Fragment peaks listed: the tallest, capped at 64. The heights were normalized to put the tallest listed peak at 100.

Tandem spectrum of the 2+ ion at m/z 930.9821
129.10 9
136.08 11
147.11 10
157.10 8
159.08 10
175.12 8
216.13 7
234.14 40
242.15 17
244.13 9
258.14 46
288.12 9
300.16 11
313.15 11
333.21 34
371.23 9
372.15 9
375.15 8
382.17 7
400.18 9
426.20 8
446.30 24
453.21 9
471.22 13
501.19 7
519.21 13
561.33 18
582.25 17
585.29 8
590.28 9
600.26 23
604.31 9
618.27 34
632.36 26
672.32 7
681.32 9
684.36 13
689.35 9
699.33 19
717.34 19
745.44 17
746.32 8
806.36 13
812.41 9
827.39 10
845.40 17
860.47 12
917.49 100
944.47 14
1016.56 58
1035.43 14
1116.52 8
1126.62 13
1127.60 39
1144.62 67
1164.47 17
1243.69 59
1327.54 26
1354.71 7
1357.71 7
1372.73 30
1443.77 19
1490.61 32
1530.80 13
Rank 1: VGSSSAEVQVGDIADIVSK [very high, 99%]
Molecular formula: C78H133N21O31
Monoisotopic mass: 1859.9476 Da
Precursor mass error: +1.1 ppm
Intensity explained: 69%
Bonds covered: 17 of 18
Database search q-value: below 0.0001
Source protein: ATPase AAA-2 domain protein (Pden_4012, A1B984)
Protein's organism: Paracoccus denitrificans
Precursor neutral mass: 1859.950 Da
Order taken from the database: V1-G2
Ions assigned: 917.49 = y9; 1144.62 = y11; 1243.69 = y12; 1016.56 = y10; 234.14 = y2; 1127.60 = y11-NH3; 333.21 = y3; 618.27 = b7; 1372.73 = y13; 632.36 = y6; 446.30 = y4; 600.26 = b7-H2O; 699.33 = b8-H2O; 717.34 = b8; 1443.77 = y14; 561.33 = y5; 845.40 = b9; 745.44 = y7; 944.47 = b10; 471.22 = b6-H2O; 1530.80 = y15; 860.47 = y8; 313.15 = b4-H2O; 300.16 = AEV internal; 147.11 = y1; 827.39 = b9-H2O; 288.12 = SAE internal; 129.10 = a2; 244.13 = b3; 590.28 = a7; 400.18 = b5-H2O; 1116.52 = b12; 157.10 = b2; 375.15 = SSAE internal; 216.13 = a3; 1354.71 = y13-H2O
Probably mixed in: TGVIYYENDSDVNESR/2 at m/z 930.92, with 159.08 = b2; 175.12 = y1; 258.14 = b3; 371.23 = b4; 604.31 = y5; 806.36 = y7; 1035.43 = y9; 1164.47 = y10; 1327.54 = y11; 1490.61 = y12

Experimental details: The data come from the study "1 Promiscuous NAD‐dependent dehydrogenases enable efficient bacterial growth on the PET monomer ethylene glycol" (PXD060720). Sample origin: Paracoccus denitrificans SD1. Experimental condition: material: cells. Protein digestion was performed with trypsin. Precursors were fragmented using HCD; instrument: Orbitrap Exploris 480.